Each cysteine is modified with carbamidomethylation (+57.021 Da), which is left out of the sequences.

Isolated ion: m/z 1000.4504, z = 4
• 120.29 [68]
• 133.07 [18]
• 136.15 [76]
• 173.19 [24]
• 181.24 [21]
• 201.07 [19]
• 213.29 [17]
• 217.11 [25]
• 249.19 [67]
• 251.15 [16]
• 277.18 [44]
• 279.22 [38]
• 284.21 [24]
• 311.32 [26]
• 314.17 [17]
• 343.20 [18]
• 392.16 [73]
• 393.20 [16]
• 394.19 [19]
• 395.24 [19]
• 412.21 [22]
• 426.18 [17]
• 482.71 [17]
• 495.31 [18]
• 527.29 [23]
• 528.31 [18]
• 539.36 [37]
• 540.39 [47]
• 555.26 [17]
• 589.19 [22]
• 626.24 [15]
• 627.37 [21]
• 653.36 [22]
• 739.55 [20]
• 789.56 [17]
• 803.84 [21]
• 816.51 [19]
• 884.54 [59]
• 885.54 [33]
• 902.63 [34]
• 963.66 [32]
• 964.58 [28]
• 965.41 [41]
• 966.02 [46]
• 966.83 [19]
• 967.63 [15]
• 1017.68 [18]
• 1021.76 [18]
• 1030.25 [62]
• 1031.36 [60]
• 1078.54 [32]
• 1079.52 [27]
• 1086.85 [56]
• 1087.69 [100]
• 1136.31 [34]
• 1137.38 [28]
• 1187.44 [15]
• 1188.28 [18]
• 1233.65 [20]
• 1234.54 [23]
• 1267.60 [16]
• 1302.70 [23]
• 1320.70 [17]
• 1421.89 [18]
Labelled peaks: y2 +HK = 284.21; y3 +Q = 412.21; y4 +K = 540.39; y5 +L = 653.36; y6 +Y = 816.51; y7 +F = 963.66; y8 +D = 1078.54; y12²⁺ = 739.55; y13²⁺ +E = 803.84; y15²⁺ +YC = 965.41; y16²⁺ +E = 1030.25; y17²⁺ +L = 1086.85; y18²⁺ +V = 1136.31; b2 +LY = 277.18; b3 +D = 392.16; b4 +Y = 555.26; b6 +FS = 789.56; b7 +L = 902.63; b8 +D = 1017.68; b10 +TD = 1233.65; b11 +S = 1320.70; y3-H2O = 394.19; b11-H2O = 1302.70; b19-H2O²⁺ = 1188.28; a2 = 249.19; a4 = 527.29; y3-NH3 or b6²⁺ = 395.24; imm. F = 120.29; imm. Y = 136.15; b3+i = 393.20; y8+i = 1079.52
Interpretation: LYDYFSLDTDSFCTVLEYCEGNDLDFYLKQHK [0.99]
PTMs: only the fixed ones
Protein: Serine/threonine-protein kinase tousled-like 2 (TLK2, Q86UE8)
Stretches of unproven order: L1-Y2, F5-S6, T9-D10, F12-T14, Y18-C19, G21-L24, H31-K32

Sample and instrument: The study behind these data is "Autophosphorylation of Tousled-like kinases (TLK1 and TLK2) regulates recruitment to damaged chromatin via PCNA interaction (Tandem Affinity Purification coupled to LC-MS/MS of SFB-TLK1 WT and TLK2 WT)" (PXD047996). Species sampled: Homo sapiens. Experimental condition: strain: HEK293T; material: cell lysate, soluble fraction; genotype: overexpression of SFB-tagged TLK2 wild type; treatment: bait SFB-TLK2; time: 24 hours after transfection; medium: DMEM with 10% fetal bovine serum; extract: tandem affinity purification (streptavidin, S-protein). The experiment used Orbitrap Fusion as its mass spectrometer. Fragment tolerance: 0.5 m/z.